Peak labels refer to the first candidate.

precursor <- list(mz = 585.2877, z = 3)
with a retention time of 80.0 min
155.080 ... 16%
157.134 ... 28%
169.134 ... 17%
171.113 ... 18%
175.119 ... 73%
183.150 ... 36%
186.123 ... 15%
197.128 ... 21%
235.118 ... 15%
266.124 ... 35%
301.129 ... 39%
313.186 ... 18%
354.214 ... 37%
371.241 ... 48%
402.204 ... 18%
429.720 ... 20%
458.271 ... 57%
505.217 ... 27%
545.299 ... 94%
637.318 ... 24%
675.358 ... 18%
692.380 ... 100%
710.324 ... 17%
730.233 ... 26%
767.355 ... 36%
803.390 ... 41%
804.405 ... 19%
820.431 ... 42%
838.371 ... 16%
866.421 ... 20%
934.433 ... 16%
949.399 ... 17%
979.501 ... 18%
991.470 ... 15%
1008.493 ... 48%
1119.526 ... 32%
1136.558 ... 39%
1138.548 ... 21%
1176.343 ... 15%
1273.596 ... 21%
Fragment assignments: 175.12 (y1 +R) | 371.24 (y3 +PV) | 186.12 (y3++) | 458.27 (y4 +S) | 545.30 (y5 +S) | 692.38 (y6 +F) | 820.43 (y7 +Q) | 1008.49 (y9 +GM) | 1136.56 (y10 +Q) | 1273.60 (y11 +H) | 637.32 (y11++) | 171.11 (b2 +LG) | 803.39 (b7) | 934.43 (b8 +M) | 354.21 (y3-NH3) | 675.36 (y6-NH3) | 402.20 (y7-NH3++) | 991.47 (y9-NH3) | 1119.53 (y10-NH3) | 710.32 (y12-NH3++) | 169.13 (int. PV-CO) | 197.13 (int. PV) | 266.12 (int. HQ) | 301.13 (int. YH) | 505.22 (int. GFYH)
Peptide matches:
#1 LGFYHQGMQFSSPVR | 99%
PTMs: none | Monoisotopic mass: 1752.8406 Da | Backbone bonds with an ion: 11 of 14 | Protein match: Glucans biosynthesis protein G (mdoG, Q1LG62) | Location: 94-108

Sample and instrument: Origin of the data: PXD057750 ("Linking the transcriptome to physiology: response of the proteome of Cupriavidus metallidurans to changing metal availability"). In terms of species, the sample is from Cupriavidus metallidurans CH34. Recorded for this sample: medium: Tris-buffered mineral salt medium with sodium gluconate. Digestion: trypsin. Which instrument and fragmentation? Orbitrap Exploris 480 and HCD.